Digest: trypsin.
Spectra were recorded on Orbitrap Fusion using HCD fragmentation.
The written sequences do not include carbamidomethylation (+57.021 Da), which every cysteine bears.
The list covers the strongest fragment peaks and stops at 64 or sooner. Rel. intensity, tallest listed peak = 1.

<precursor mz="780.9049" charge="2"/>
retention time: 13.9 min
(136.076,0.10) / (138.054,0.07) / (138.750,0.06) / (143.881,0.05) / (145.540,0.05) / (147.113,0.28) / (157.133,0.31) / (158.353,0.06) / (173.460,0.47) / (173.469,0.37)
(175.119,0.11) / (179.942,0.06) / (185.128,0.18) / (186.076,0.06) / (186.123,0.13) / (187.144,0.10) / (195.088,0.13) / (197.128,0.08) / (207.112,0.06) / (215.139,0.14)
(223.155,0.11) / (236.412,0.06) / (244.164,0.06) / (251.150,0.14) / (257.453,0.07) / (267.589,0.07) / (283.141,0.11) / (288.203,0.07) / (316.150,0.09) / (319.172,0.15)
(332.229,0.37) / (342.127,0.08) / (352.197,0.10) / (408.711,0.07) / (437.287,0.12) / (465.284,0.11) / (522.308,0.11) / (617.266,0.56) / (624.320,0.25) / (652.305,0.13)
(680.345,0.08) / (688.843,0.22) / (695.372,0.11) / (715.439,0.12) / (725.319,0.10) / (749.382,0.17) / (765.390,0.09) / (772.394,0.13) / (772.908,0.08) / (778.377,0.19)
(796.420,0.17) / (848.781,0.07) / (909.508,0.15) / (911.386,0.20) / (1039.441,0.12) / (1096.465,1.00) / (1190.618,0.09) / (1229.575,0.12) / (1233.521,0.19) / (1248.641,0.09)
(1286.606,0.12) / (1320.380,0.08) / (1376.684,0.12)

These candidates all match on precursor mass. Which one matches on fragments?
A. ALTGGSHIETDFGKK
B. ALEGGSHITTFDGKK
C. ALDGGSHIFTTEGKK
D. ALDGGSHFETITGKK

B fits best.

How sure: 99%
Fragment assignments:
147.11 → y1 +K
332.23 → y3 +GK
695.37 → y6 +TFD
796.42 → y7 +T
909.51 → y8 +I
1190.62 → y11 +GSH
624.32 → y12(2+) +G
1376.68 → y13 +E
688.84 → y13(2+)
185.13 → b2 +AL
652.31 → b7
765.39 → b8 +I
1229.58 → b12
1286.61 → b13 +G
157.13 → a2
772.39 → parent-NH3(2+)
352.20 → HIT internal